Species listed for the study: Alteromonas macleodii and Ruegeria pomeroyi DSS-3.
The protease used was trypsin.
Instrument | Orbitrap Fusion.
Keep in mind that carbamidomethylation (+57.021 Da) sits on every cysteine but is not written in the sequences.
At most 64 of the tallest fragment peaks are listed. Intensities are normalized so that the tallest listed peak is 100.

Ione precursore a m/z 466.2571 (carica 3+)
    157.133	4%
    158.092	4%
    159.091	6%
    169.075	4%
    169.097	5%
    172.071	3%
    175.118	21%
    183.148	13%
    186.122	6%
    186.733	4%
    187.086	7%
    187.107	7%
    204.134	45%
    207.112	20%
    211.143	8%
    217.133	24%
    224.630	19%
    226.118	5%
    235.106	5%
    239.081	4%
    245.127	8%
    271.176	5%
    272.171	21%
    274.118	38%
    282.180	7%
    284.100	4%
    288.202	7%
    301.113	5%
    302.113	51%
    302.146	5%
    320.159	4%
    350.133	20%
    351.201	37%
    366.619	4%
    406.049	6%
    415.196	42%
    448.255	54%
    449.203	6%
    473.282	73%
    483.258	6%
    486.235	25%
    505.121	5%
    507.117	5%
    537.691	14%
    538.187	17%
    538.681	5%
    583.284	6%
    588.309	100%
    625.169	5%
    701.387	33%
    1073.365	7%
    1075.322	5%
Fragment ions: y5 at 588.309; y4 at 473.282; b2 at 302.113; b3 at 415.196; a2 at 274.118; y6²⁺ at 351.201; y6 at 701.387; b4 at 486.235; y1 at 175.118; int PL-CO at 183.148; int PL at 211.143; int LAP at 282.180; y2 at 288.202; b5 at 583.284; immonium W at 159.091; int AP at 169.097; y2-NH3 at 271.176; int DGQ at 301.113; b2-H2O at 284.100; y1-NH3 at 158.092
Candidate sequences:
- DWLAPLLDGQIR | 0.99
Formula: C64H101N17O18; Monoisotopic mass: 1395.7510 Da; Share of listed intensity explained: 58%; Bond coverage: 9 of 11; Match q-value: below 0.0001; From protein: Acyl-CoA dehydrogenase family protein (SPO0879, Q5LV23); Organism: Ruegeria pomeroyi